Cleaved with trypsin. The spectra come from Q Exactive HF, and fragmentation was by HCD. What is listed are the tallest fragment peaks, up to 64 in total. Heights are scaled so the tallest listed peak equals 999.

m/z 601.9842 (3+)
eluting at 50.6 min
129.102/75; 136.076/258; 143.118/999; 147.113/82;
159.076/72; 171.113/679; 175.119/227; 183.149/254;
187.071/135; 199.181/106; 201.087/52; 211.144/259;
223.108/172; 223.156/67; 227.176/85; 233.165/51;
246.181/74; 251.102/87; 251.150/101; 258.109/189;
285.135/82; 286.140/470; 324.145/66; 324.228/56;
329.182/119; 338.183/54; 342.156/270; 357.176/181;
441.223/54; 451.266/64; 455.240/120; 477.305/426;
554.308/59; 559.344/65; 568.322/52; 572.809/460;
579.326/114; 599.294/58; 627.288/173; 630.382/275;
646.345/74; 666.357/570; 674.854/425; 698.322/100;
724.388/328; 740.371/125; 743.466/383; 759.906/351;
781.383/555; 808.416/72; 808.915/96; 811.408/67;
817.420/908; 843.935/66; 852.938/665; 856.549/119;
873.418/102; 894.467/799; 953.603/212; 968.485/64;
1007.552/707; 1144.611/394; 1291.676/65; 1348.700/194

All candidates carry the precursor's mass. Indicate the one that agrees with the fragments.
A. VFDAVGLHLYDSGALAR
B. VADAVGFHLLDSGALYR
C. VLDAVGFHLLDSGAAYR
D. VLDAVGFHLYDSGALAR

Option: B; peptide: VADAVGFHLLDSGALYR. For the b and y ions, the match counts are 2 for A, 21 for B, 3 for C and 2 for D.

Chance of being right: 99%
Marked peaks:
| m/z | ion |
|---|---|
| 136.076 | imm. Y |
| 143.118 | a2 |
| 159.076 | AD-CO internal |
| 171.113 | b2 |
| 175.119 | y1 |
| 187.071 | AD internal |
| 199.181 | LL-CO internal |
| 223.156 | HL-CO internal |
| 227.176 | LL internal |
| 251.150 | HL internal |
| 258.109 | ADA internal |
| 285.135 | FH internal |
| 286.140 | b3 |
| 329.182 | a4 |
| 338.183 | y2 |
| 342.156 | GFH internal |
| 357.176 | b4 |
| 441.223 | VGFH internal |
| 451.266 | y3 |
| 455.240 | GFHL internal |
| 572.809 | y10^2 |
| 579.326 | y5 |
| 646.345 | y11^2 |
| 666.357 | y6 |
| 674.854 | y12^2 |
| 724.388 | y13^2 |
| 759.906 | y14^2 |
| 781.383 | y7 |
| 808.416 | y15-H2O^2 |
| 808.915 | y15-NH3^2 |
| 817.420 | y15^2 |
| 843.935 | y16-H2O^2 |
| 852.938 | y16^2 |
| 894.467 | y8 |
| 1007.552 | y9 |
| 1144.611 | y10 |
| 1291.676 | y11 |
| 1348.700 | y12 |